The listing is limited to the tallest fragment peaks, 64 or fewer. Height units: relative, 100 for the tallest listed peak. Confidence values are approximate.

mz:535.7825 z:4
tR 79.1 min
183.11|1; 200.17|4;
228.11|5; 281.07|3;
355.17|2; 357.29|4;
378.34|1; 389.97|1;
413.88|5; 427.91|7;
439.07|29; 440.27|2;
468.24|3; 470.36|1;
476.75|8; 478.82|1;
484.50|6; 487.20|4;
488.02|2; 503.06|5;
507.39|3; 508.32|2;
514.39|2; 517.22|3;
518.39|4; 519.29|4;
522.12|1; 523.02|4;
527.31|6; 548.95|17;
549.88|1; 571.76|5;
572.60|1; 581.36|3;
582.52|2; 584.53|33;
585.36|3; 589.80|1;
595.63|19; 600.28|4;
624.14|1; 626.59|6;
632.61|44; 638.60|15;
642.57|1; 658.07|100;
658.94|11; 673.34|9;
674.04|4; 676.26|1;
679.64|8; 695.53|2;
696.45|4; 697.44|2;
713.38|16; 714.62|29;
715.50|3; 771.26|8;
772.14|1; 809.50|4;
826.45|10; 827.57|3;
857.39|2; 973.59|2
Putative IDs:
1. NLEAGDLLFAELVDEAHKR: 99%
Mods: none; Chemical formula: C94H150N26O31; Theoretical neutral mass: 2139.0960 Da; Share of listed intensity explained: 72%; Backbone bonds with an ion: 8 of 18; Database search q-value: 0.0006; Organism: Butyrivibrio fibrisolvens
Fragment assignments: 200.17 (a2) | 228.11 (b2) | 427.91 (y7²⁺) | 439.07 (y11³⁺) | 468.24 (b5-NH3) | 487.20 (b9²⁺) | 523.02 (b10²⁺) | 548.95 (y9²⁺) | 584.53 (y10²⁺) | 595.63 (y16³⁺) | 600.28 (b6) | 632.61 (y17-H2O³⁺) | 638.60 (y17³⁺) | 658.07 (y11²⁺) | 713.38 (b7) | 714.62 (y12²⁺) | 771.26 (y13²⁺) | 809.50 (b8-NH3) | 826.45 (b8) | 827.57 (b8 iso1)

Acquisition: Sample details: medium: YCFA medium. Protease: trypsin. Dissociation method: CID. Expect fragment mass errors of up to 0.5 m/z.